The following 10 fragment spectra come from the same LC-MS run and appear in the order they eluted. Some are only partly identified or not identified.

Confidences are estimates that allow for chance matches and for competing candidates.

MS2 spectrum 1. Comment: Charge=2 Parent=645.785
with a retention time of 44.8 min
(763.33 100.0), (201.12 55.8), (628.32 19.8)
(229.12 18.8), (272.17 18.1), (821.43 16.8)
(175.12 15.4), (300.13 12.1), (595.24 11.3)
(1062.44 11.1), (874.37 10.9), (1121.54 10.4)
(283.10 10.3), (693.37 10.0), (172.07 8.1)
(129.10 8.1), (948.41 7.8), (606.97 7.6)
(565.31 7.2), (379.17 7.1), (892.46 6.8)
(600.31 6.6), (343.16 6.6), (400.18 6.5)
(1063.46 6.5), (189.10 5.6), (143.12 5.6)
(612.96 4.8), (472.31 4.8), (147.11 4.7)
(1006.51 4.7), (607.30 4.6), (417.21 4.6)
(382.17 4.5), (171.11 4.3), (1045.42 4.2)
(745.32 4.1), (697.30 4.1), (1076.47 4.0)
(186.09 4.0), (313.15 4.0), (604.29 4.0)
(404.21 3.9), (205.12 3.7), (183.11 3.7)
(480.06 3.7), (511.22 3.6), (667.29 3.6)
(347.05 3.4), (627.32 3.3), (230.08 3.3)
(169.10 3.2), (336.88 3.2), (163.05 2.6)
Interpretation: DINGQPASEC[Carboxymethyl]AK
P(correct): 0.99
Lower-ranked matches: none close
Assignments: 129.10 (y1-H2O) | 147.11 (y1) | 169.10 (int(PA)) | 172.07 (int(NG)) | 186.09 (int(GQ)) | 201.12 (a2) | 229.12 (b2) | 300.13 (int(NGQ)) | 343.16 (b3) | 379.17 (y3) | 382.17 (y7^2) | 400.18 (b4) | 511.22 (b5-NH3) | 595.24 (y5) | 607.30 (b6-H2O) | 745.32 (y7-H2O) | 763.33 (y7) | 874.37 (y8-NH3) | 948.41 (y9) | 1045.42 (y10-NH3) | 1062.44 (y10)
Looks chimeric with: VADNAQQQYVR (2+, m/z 646.32): 171.11 (b2) | 175.12 (y1) | 565.31 (y4) | 693.37 (y5) | 821.43 (y6) | 1006.51 (y8) | 1121.54 (y9)

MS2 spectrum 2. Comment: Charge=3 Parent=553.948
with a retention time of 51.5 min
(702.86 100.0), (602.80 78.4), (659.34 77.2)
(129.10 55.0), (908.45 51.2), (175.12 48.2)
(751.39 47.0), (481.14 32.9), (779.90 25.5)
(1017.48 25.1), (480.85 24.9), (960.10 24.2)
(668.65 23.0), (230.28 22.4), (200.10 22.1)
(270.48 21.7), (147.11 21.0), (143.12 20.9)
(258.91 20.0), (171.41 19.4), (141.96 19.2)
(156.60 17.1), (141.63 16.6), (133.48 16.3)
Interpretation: TGPSLSERPTSDSVAR
P(correct): 0.90
Lower-ranked matches: none close
Assignments: 175.12 (y1) | 602.80 (y11^2) | 659.34 (y12^2) | 702.86 (y13^2) | 779.90 (y15^2) | 908.45 (b9-NH3)

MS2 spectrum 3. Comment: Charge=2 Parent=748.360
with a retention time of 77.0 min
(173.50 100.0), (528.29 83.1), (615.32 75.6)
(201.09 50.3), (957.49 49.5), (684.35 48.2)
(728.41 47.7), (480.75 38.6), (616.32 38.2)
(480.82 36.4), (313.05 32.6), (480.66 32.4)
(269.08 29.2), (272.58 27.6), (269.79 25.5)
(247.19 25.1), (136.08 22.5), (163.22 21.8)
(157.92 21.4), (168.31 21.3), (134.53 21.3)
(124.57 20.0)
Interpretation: [Gln->pyro-Glu]-QVAEQGGDLSPAANR
P(correct): 0.90
Lower-ranked matches: none close
Assignments: 528.29 (y5) | 615.32 (y6) | 728.41 (y7) | 957.49 (y10)

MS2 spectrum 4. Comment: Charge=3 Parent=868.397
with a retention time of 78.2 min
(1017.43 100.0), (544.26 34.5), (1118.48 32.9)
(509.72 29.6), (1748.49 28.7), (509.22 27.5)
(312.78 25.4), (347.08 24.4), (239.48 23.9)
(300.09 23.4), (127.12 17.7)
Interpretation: KAEEATEAQEVVEATPEGAC[Carboxymethyl]TEPR
P(correct): 0.60
Lower-ranked matches: none close
Assignments: 509.22 (y9^2) | 509.72 (y9^2+i) | 544.26 (b10^2) | 1017.43 (y9) | 1118.48 (y10)

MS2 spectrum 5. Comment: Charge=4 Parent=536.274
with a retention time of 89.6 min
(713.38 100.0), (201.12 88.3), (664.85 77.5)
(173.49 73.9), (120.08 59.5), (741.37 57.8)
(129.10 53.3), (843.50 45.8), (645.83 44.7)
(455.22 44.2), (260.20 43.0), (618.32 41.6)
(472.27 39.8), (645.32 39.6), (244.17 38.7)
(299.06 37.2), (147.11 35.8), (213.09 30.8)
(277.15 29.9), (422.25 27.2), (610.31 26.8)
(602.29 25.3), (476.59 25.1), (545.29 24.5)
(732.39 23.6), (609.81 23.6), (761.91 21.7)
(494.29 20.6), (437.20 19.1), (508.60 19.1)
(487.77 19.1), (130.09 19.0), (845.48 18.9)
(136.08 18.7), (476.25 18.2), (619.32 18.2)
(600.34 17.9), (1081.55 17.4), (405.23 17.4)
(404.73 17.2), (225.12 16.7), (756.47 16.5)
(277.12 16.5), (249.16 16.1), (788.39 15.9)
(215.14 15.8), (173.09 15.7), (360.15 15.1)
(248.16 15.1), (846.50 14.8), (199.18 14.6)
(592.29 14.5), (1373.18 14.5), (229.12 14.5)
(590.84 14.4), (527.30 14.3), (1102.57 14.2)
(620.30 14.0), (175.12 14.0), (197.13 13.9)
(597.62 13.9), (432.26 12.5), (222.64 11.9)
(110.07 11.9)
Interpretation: ELETFPPPEDLHDKFVTK
P(correct): 0.90
Lower-ranked matches: none close
Assignments: 110.07 (H immonium) | 120.08 (F immonium) | 129.10 (y1-H2O) | 130.09 (y1-NH3) | 147.11 (y1) | 215.14 (a2) | 225.12 (b2-H2O) | 248.16 (y2) | 455.22 (b4-H2O) | 494.29 (y4) | 602.29 (b5-H2O) | 620.30 (b5) | 664.85 (y11^2) | 713.38 (y12^2) | 761.91 (y13^2)

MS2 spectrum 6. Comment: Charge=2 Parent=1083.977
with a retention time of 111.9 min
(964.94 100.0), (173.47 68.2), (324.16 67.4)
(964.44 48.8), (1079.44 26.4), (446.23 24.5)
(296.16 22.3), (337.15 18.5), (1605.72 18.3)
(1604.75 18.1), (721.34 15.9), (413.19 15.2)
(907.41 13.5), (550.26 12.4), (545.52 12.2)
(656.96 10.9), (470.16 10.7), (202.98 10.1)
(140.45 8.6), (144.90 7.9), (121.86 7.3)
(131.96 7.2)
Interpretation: [Gln->pyro-Glu]-QQPPEPEWIGDGESTSPSDK
P(correct): 0.90
Lower-ranked matches: none close
Assignments: 324.16 (int(PPE)) | 337.15 (b3) | 413.19 (int(PEW)) | 446.23 (y4) | 721.34 (y7) | 907.41 (y9) | 964.44 (y18^2) | 964.94 (y18^2+i) | 1079.44 (y11)

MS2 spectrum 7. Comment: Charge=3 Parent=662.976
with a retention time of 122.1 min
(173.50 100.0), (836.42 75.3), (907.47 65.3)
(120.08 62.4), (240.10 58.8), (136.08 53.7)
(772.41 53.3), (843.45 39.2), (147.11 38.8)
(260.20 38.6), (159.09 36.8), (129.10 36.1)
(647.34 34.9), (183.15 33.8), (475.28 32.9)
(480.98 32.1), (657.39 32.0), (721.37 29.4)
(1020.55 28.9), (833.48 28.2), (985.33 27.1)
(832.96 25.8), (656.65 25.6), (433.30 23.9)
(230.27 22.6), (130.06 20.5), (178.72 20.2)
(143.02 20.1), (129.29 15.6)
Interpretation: EGTYDGSWALADVM[Oxidation]SQLK
P(correct): 0.90
Lower-ranked matches: none close
Assignments: 129.10 (y1-H2O) | 136.08 (Y immonium) | 147.11 (y1) | 159.09 (W immonium) | 260.20 (y2) | 475.28 (y4) | 657.39 (y6-CH4SO) | 836.42 (y7) | 907.47 (y8) | 1020.55 (y9)

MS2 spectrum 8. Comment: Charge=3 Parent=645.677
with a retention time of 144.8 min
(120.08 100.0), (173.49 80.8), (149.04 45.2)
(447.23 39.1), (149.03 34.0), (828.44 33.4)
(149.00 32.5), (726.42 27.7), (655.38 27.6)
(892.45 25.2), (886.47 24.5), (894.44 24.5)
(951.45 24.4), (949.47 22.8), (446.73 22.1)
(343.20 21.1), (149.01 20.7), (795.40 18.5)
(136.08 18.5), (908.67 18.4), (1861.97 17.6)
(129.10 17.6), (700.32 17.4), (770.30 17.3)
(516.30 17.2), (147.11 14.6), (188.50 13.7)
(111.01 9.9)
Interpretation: TQLVNVAIFGPPWM[Oxidation]AFK
P(correct): 0.90
Lower-ranked matches: none close
Assignments: 120.08 (F immonium) | 129.10 (y1-H2O) | 147.11 (y1) | 343.20 (b3) | 446.73 (y7^2) | 655.38 (b6) | 726.42 (b7) | 795.40 (y6) | 828.44 (y7-CH4SO) | 892.45 (y7) | 949.47 (y8)

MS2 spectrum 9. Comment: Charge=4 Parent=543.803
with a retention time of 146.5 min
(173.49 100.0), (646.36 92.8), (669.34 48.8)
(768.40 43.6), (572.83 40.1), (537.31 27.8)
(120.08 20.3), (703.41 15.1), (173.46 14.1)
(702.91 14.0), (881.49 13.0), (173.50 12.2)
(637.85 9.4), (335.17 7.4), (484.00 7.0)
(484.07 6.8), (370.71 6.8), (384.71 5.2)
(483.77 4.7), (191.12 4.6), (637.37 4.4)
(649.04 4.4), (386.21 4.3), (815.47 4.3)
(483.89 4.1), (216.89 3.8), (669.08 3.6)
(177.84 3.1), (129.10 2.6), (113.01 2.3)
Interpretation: TQRPADVIFATVRELVSGGR
P(correct): 0.90
Lower-ranked matches: none close
Assignments: 120.08 (F immonium) | 335.17 (b6^2) | 384.71 (b7^2) | 386.21 (b3) | 537.31 (y10^2) | 572.83 (y11^2) | 637.85 (y12-NH3^2) | 646.36 (y12^2) | 669.34 (b6) | 702.91 (y13^2) | 703.41 (y13^2+i) | 768.40 (b7) | 881.49 (b8)

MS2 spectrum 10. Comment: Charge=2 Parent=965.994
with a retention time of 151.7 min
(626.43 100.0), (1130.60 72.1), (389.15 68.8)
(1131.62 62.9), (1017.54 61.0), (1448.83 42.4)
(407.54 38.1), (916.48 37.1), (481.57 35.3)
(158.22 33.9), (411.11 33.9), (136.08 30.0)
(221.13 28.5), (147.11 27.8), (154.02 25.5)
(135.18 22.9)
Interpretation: WDSLEGLLTC[Carboxymethyl]EPGLLVK
P(correct): 0.90
Lower-ranked matches: none close
Assignments: 147.11 (y1) | 389.15 (b3) | 626.43 (y6) | 916.48 (y8) | 1017.54 (y9) | 1130.60 (y10)

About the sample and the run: The origin of the sample is Homo sapiens. BioID proximity labelling in immortalized human podocytes with BirA-tagged RhoA, Rac1 and Cdc42 baits. Baits cover wild-type, nucleotide-free and constitutively active forms to map interactors of each nucleotide state. Conditions of this sample: material: immortalized podocytes, streptavidin pulldown. Peptides were generated by digestion with trypsin. Note that the instrument was Orbitrap Fusion.